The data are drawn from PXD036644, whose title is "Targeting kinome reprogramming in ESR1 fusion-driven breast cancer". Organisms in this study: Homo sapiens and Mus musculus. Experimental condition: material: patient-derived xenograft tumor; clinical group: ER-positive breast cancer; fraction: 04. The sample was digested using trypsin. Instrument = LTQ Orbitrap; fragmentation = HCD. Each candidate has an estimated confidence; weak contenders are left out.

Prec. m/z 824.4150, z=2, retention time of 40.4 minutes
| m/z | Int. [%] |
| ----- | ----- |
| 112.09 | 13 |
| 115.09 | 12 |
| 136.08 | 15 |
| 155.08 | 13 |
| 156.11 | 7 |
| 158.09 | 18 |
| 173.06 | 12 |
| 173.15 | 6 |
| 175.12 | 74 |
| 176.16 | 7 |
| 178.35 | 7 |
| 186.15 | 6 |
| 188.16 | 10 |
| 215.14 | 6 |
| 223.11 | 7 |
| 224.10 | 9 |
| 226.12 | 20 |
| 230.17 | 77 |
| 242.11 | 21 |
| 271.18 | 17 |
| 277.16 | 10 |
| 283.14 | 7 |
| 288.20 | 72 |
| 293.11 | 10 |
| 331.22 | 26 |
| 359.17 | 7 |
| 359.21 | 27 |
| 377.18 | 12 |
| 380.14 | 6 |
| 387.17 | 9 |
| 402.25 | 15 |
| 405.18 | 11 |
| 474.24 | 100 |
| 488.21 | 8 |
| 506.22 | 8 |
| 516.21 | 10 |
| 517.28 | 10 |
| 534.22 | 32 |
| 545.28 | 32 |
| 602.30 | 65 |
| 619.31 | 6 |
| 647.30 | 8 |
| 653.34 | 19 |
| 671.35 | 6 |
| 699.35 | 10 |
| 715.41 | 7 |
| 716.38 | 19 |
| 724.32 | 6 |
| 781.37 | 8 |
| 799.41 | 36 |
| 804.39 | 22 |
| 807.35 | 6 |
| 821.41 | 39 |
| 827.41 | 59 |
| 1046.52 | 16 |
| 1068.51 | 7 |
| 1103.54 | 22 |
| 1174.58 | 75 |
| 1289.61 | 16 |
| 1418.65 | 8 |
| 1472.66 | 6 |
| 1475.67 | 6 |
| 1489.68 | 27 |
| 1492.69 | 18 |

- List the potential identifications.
  (tmt)-EDAGPQPGSYEIR
Match probability: 99%

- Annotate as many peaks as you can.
  175.12 [y1], 288.20 [y2], 821.41 [y7], 1046.52 [y9], 1103.54 [y10], 1174.58 [y11], 1289.61 [y12], 359.21 [b1], 474.24 [b2], 545.28 [b3], 602.30 [b4], 699.35 [b5], 827.41 [b6], 1068.51 [b9], 158.09 [y1-NH3], 271.18 [y2-NH3], 804.39 [y7-NH3], 331.22 [a1], 517.28 [a3], 671.35 [a5], 799.41 [a6], 155.08 [int GP], 224.10 [int PGS-H2O], 226.12 [int PQ], 242.11 [int PGS], 283.14 [int GPQ], 293.11 [int YE], 380.14 [int SYE], 405.18 [int PGSY], 534.22 [int PGSYE], 647.30 [int PGSYEI], 112.09 [imm(R-NH3)], 136.08 [imm(Y)], 230.17 [cleaved tag]

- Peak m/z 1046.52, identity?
  What appears at m/z 1046.52 is y9, namely the last 9 residues (PQPGSYEIR), charge 1+.

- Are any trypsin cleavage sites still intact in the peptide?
  No, none.

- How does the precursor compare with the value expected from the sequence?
  The deviation from the calculated m/z of 824.4124 is +3.1 ppm.